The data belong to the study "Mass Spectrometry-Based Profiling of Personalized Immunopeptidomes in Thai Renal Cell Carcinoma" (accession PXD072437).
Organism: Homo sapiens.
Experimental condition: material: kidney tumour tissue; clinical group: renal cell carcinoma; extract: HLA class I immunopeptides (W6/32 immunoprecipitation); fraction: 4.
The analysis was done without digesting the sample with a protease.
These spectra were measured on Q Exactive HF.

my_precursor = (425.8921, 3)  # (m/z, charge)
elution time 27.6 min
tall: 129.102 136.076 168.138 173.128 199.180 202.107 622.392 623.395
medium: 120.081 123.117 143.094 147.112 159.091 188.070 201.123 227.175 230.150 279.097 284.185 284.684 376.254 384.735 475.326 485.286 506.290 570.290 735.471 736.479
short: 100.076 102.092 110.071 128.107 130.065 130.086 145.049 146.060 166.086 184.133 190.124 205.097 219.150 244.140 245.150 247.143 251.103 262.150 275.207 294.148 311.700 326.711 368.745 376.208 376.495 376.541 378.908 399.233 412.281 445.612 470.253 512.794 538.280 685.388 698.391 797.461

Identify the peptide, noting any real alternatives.
- SIYDVKYLM[+15.9949]K	secure, 99%

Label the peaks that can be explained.
* 129.102 = y1-H2O+
* 130.086 = y1-NH3+
* 136.076 = Imm-Y
* 147.112 = y1+
* 173.128 = a2+
* 201.123 = b2+
* 230.150 = y2-CH4SO+
* 294.148 = y2+
* 399.233 = y6++
* 506.290 = y4-CH4SO+
* 538.280 = y8++
* 570.290 = y4+
* 698.391 = y5+
* 797.461 = y6+

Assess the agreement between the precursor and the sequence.
Theory gives m/z 425.8933; the error is then -2.8 ppm.

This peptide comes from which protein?
CCR4-NOT transcription complex subunit 8 (CNOT8, Q9UFF9), residues 191 to 200.